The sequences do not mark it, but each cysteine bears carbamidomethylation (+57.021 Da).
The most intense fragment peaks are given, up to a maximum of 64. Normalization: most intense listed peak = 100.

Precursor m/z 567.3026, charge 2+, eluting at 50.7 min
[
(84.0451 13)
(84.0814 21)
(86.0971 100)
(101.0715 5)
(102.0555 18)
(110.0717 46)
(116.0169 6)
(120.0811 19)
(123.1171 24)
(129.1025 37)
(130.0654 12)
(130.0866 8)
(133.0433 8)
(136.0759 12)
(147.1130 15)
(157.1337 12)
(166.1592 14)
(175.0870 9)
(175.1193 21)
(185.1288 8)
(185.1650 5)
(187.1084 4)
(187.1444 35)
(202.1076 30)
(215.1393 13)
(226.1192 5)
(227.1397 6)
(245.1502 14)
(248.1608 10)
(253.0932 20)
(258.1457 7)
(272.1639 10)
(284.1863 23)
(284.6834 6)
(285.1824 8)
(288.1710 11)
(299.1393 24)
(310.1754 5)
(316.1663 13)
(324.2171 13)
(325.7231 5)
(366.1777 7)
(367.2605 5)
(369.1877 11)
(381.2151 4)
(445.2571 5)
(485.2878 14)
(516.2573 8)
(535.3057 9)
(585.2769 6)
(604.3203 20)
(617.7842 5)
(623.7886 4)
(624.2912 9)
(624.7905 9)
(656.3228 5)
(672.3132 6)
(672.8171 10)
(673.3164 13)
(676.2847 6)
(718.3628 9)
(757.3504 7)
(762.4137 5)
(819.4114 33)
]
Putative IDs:
1. HDIIFM[+15.9949]ITK, almost certain, 98%
Modifications: oxidation on M6 | Monoisotopic mass: 1132.5951 Da | Explained intensity: 33% | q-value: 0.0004 | Observed mass: 1132.591 Da
Matched peaks:
[
(84.0451 13) [?]
(84.0814 21) [imm. K-NH3]
(86.0971 100) [imm. L/I]
(101.0715 5) [?]
(102.0555 18) [?]
(110.0717 46) [imm. H]
(116.0169 6) [?]
(120.0811 19) [imm. F]
(123.1171 24) [?]
(129.1025 37) [y1-H2O+]
(130.0654 12) [?]
(130.0866 8) [y1-NH3+]
(133.0433 8) [?]
(136.0759 12) [?]
(147.1130 15) [y1+]
(157.1337 12) [?]
(166.1592 14) [?]
(175.0870 9) [?]
(175.1193 21) [?]
(185.1288 8) [?]
(185.1650 5) [?]
(187.1084 4) [?]
(187.1444 35) [?]
(202.1076 30) [?]
(215.1393 13) [?]
(226.1192 5) [?]
(227.1397 6) [?]
(245.1502 14) [?]
(248.1608 10) [y2+]
(253.0932 20) [b2+]
(258.1457 7) [?]
(272.1639 10) [?]
(284.1863 23) [?]
(284.6834 6) [?]
(285.1824 8) [?]
(288.1710 11) [?]
(299.1393 24) [?]
(310.1754 5) [?]
(316.1663 13) [?]
(324.2171 13) [?]
(325.7231 5) [?]
(366.1777 7) [b3+]
(367.2605 5) [?]
(369.1877 11) [?]
(381.2151 4) [?]
(445.2571 5) [?]
(485.2878 14) [?]
(516.2573 8) [?]
(535.3057 9) [parent-CH4SO++]
(585.2769 6) [?]
(604.3203 20) [?]
(617.7842 5) [?]
(623.7886 4) [?]
(624.2912 9) [?]
(624.7905 9) [?]
(656.3228 5) [?]
(672.3132 6) [?]
(672.8171 10) [?]
(673.3164 13) [?]
(676.2847 6) [?]
(718.3628 9) [?]
(757.3504 7) [?]
(762.4137 5) [?]
(819.4114 33) [?]
]

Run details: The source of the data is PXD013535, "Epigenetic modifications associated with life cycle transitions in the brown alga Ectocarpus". The sample originates from Ectocarpus siliculosus. Conditions of this sample: strain: Ec32; material: histones from isolated nuclei; extract: acid-extracted histones, SDS-PAGE gel band, protease digest. Proteins were subjected to digestion with trypsin. How were the spectra acquired? On Q Exactive HF-X, using HCD.